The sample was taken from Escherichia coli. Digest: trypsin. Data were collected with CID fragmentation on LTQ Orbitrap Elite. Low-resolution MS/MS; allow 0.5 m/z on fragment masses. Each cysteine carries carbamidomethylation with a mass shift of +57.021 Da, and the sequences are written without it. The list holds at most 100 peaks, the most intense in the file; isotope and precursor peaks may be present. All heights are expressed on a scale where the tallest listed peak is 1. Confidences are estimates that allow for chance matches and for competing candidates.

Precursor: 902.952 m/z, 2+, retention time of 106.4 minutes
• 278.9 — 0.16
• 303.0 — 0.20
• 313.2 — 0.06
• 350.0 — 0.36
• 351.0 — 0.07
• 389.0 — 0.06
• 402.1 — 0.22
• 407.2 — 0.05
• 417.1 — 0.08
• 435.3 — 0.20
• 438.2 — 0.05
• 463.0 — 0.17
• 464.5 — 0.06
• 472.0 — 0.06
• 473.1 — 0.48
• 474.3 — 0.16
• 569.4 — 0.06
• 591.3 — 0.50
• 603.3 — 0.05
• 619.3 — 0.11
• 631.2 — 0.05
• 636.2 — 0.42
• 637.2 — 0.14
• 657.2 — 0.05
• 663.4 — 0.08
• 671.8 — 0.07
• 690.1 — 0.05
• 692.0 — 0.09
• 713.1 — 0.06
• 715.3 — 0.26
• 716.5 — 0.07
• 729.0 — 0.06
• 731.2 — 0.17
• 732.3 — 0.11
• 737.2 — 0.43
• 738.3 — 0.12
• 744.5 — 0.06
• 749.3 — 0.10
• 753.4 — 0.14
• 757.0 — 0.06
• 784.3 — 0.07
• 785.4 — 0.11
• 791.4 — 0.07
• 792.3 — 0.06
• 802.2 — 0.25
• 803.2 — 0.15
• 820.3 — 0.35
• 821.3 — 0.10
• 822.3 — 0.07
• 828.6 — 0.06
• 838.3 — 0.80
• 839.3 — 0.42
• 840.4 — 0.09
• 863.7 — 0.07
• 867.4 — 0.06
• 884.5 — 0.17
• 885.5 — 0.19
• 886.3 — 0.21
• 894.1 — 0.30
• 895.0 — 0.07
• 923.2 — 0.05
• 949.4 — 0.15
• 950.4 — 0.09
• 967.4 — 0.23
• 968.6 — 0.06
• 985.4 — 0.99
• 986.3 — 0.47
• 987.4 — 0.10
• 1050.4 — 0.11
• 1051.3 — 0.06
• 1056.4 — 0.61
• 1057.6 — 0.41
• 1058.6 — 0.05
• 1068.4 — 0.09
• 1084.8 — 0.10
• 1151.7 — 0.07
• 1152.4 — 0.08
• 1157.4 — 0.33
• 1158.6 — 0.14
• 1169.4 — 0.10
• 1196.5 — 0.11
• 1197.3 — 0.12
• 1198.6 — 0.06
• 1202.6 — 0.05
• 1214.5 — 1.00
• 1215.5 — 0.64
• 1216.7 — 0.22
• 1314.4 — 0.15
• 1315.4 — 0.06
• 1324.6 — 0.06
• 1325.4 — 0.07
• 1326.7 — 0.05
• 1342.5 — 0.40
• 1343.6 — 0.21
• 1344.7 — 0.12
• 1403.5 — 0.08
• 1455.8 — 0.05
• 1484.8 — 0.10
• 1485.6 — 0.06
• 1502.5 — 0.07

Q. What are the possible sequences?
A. YDALQGTAFTTYAVQR
Chance of being right: 99%

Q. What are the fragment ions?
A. 303.0 -> y2, 402.1 -> y3, 473.1 -> y4, 636.2 -> y5, 737.2 -> y6, 838.3 -> y7, 985.4 -> y8, 1056.4 -> y9, 1157.4 -> y10, 1214.5 -> y11, 1342.5 -> y12, 671.8 -> y12²⁺, 278.9 -> b2, 350.0 -> b3, 463.0 -> b4, 591.3 -> b5, 749.3 -> b7, 820.3 -> b8, 1068.4 -> b10, 1169.4 -> b11, 1403.5 -> b13, 1502.5 -> b14, 1196.5 -> y11-H2O, 1324.6 -> y12-H2O, 631.2 -> b6-NH3, 731.2 -> b7-H2O, 802.2 -> b8-H2O, 949.4 -> b9-H2O, 1050.4 -> b10-H2O, 1152.4 -> b11-NH3, 1314.4 -> b12-H2O, 967.4 -> b9 or y8-H2O, 894.1 -> prec-H2O²⁺, 351.0 -> b3 isotope, 474.3 -> y4 isotope, 637.2 -> y5 isotope, 738.3 -> y6 isotope, 839.3 -> y7 isotope, 950.4 -> b9-H2O isotope, 986.3 -> y8 isotope, 1215.5 -> y11 isotope, 1343.6 -> y12 isotope